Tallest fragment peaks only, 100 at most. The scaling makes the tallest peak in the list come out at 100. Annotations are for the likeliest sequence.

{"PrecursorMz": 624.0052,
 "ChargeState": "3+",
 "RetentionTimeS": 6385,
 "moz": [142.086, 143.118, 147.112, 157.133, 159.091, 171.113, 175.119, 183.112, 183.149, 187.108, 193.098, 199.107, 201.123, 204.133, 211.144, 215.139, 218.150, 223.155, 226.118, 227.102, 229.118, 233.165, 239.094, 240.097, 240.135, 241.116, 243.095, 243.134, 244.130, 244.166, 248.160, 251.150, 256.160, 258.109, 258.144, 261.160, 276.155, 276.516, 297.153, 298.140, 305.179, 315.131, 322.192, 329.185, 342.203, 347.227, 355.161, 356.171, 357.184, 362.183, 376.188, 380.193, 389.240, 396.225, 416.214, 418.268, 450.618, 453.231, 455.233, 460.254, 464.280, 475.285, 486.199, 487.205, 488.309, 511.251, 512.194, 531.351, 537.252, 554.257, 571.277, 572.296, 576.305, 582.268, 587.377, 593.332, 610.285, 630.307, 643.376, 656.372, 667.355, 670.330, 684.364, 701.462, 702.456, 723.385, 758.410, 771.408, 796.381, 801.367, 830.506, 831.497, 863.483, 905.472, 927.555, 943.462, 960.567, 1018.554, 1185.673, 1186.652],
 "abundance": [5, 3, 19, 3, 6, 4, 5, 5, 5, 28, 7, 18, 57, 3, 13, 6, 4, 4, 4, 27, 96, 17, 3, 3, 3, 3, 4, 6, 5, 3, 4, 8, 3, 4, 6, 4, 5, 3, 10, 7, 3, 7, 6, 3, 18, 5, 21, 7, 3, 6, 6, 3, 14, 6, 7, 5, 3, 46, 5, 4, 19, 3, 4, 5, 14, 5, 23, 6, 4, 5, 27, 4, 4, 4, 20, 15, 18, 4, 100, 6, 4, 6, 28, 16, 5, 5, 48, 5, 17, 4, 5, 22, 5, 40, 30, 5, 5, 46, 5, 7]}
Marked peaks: 147.112 is y1+; 201.123 is y2-NH3+; 218.150 is y2+; 223.155 is a2+; 251.150 is b2+; 305.179 is y3+; 362.183 is b3-H2O+; 380.193 is b3+; 418.268 is y4+; 464.280 is y9++; 531.351 is y5+; 610.285 is b5+; 670.330 is b11++; 701.462 is y7+; 796.381 is b6+; 830.506 is y8+; 927.555 is y9+; 943.462 is b7+
First choice: HLETEK[Carboxymethyl]FPEAVLLSAK
Estimated probability: 75%
Precursor neutral mass: 1868.994 Da

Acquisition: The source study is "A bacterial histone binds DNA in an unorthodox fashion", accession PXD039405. Recorded for this sample: organism: Bdellovibrio bacteriovorus; material: cells; extract: whole cell extract; method: Q Exactive, HCD, 120 min gradient. Digested with trypsin. For these spectra the fragmentation method was HCD.